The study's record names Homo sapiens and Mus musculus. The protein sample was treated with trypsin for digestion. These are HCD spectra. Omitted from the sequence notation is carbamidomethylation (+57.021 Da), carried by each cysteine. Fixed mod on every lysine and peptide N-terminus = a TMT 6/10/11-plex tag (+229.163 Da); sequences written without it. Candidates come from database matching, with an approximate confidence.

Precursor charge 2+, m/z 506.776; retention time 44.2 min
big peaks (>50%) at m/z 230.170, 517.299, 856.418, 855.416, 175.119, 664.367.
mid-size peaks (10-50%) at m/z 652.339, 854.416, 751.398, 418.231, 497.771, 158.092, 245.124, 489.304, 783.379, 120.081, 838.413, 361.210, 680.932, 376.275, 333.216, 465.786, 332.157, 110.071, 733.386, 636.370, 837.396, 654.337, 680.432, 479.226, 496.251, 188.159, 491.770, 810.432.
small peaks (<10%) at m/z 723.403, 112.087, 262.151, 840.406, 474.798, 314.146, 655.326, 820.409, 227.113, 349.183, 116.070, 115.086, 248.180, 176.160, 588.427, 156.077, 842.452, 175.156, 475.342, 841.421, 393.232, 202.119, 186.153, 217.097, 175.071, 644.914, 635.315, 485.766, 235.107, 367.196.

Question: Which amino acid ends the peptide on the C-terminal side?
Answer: Arginine, i.e. R.

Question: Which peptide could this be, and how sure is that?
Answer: MGVFSSR [99%]

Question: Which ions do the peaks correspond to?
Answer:
175.119 y_1
262.151 y_2
349.183 y_3
496.251 y_4
652.339 y_6
361.210 b_1
418.231 b_2
517.299 b_3
664.367 b_4
751.398 b_5
158.092 y_1-NH3
245.124 y_2-NH3
332.157 y_3-NH3
479.226 y_4-NH3
635.315 y_6-NH3
733.386 b_5-H2O
333.216 a_1
489.304 a_3
636.370 a_4
723.403 a_5
497.771 precursor-H2O 2+
175.071 int SS
217.097 int FS-H2O
235.107 int FS
112.087 imm(R-NH3)
120.081 imm(F)
230.170 tag ion